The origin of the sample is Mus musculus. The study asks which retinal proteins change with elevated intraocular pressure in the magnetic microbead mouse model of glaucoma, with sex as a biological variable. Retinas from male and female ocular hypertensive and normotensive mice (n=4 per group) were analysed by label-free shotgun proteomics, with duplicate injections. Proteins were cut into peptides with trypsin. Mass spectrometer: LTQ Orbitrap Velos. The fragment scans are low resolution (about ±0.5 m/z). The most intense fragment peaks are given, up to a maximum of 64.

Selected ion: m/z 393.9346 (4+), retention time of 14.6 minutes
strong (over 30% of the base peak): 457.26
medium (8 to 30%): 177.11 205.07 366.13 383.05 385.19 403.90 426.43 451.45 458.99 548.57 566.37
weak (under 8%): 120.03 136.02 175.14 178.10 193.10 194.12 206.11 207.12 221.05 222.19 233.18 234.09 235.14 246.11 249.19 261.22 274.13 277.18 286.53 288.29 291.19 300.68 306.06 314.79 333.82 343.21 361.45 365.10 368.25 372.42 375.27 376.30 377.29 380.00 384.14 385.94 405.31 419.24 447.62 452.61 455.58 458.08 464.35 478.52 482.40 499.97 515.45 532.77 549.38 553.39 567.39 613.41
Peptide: GFC[Carbamidomethyl]LPPHC[Carbamidomethyl]SRGER [0.99]
Modified residues: carbamidomethylation on C3 and carbamidomethylation on C8 | Elemental formula: C65H101N23O19S2 | Calculated mass: 1571.7086 Da | Precursor mass error: +0.5 ppm | Bond coverage: 6 of 12 | Protein's organism: Mus musculus | Stretches of unproven order: G1-F2, C8-E12
Fragment ions:
mz,ion
120.03,Imm-F
175.14,y1
177.11,a2
205.07,b2
343.21,y3-H2O
365.10,b3
366.13,y9+++
383.05,y6++
403.90,y10+++
451.45,y7++
457.26,y11+++
548.57,y9++